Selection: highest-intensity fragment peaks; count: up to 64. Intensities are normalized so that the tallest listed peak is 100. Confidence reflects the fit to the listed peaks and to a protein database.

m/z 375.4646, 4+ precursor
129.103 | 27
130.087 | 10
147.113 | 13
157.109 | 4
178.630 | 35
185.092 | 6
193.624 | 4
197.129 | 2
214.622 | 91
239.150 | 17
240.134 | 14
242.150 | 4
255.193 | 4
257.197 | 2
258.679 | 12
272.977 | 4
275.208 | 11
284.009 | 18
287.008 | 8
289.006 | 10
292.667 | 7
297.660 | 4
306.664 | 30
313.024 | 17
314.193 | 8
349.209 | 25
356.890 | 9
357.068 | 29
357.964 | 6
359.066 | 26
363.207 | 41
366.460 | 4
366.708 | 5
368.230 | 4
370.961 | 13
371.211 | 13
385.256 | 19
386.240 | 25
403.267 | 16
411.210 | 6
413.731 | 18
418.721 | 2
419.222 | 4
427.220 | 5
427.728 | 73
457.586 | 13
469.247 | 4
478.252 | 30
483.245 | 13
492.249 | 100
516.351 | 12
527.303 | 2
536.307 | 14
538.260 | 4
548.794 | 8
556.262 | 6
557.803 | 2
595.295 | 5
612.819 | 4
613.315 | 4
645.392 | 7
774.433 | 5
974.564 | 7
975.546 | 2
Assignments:
- y1, 147.113
- y2, 275.208
- y3, 403.267
- y4, 516.351
- y4^2+, 258.679
- y5, 645.392
- y6, 774.433
- y9^2+, 536.307
- b2^2+, 157.109
- b3^2+, 214.622
- b5^2+, 306.664
- b6^2+, 363.207
- b7^2+, 427.728
- b8^2+, 492.249
- b9^2+, 548.794
- b10^2+, 612.819
- y1-18, 129.103
- y1-17, 130.087
- y2-18, 257.197
- y3-18, 385.256
- y3-17, 386.240
- y3-17^2+, 193.624
- y5-18^2+, 314.193
- y9-18^2+, 527.303
- b3-17, 411.210
- b5-17, 595.295
- b5-18^2+, 297.660
- b7-18^2+, 418.721
- b8-18^2+, 483.245
- prec-18^4+, 370.961
- prec-17^4+, 371.211
- int. PS, 185.092
- int. IQ, 242.150
- int. PSLE, 427.220
- int. PSLEE, 556.262
- b10^2+ 13C, 613.315
Best candidate: RRDPSLEEIQKK, probability 0.99
Theoretical neutral mass: 1497.8263 Da
Mass error: +2.0 ppm
Share of listed intensity explained: 65%
Cleavages seen: 9 of 11
Residues whose order the peaks leave open: P4-S5

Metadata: Sample organism: Homo sapiens. Protein digestion was performed with trypsin. Fragmented using HCD.